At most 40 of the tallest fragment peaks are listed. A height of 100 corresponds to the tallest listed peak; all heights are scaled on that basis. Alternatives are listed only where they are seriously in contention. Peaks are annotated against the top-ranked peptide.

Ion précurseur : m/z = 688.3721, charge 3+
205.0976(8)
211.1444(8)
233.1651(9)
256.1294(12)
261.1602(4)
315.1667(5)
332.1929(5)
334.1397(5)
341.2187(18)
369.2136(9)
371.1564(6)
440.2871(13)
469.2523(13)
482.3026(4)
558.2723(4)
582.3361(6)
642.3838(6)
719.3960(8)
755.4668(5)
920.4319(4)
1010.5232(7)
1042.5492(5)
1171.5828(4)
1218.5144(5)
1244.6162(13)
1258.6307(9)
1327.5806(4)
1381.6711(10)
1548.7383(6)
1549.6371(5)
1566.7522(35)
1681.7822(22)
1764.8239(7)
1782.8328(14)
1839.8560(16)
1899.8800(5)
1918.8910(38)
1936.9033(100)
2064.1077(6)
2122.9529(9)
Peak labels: y4 at 440.2871, y6 +TT at 642.3838, y7 +L at 755.4668, b10 at 1042.5492, b11 +E at 1171.5828
First choice: KIGGITDELDEHLTTPPVK
Match probability: 0.90
Chemical formula: C91H151N23O31; Calculated monoisotopic mass: 2062.0946 Da; Mass error: -0.1 ppm; Bond coverage: 5 of 18; Source protein: Flagellar protein FliL (fliL, Q56333); Residues: 6-24; Neutral mass: 2062.094 Da; Termini: one end was not made by the enzyme; Residues the ladder does not order: K1-D10, P16-K19

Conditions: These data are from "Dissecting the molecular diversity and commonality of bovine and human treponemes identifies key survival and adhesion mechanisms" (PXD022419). Recorded for this sample: organism: Treponema phagedenis; material: cell pellet. Digestion protease: trypsin. The instrument used was Q Exactive.